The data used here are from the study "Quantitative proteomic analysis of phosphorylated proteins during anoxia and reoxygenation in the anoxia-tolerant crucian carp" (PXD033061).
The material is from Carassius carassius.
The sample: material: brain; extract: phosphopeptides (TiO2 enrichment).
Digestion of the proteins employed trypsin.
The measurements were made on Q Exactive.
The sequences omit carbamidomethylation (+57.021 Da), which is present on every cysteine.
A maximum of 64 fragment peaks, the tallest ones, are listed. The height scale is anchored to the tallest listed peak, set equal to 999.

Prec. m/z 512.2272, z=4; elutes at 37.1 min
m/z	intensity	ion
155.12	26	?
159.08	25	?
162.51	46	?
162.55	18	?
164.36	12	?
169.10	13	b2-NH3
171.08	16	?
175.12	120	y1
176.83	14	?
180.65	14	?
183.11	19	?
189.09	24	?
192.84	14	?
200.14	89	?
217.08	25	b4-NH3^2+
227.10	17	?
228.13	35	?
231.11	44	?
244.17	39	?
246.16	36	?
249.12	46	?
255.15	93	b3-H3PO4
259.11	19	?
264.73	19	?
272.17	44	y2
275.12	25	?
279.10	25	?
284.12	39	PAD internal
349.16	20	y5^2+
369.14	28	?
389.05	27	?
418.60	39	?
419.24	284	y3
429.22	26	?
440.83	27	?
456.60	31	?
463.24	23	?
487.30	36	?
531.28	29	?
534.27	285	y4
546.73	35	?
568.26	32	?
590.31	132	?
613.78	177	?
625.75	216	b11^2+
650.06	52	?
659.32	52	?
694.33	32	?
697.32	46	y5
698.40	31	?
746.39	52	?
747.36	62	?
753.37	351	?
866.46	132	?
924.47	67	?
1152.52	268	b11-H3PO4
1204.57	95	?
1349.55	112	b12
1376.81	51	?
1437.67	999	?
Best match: KGS(+79.97)PQDHHPADVYDFPR 90%
Chemical formula: C87H125N26O30P
Calculated mass: 2044.8793 Da
Precursor mass error: +0.2 ppm
Share of listed intensity explained: 33%
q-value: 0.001
Order taken from the database: K1-D11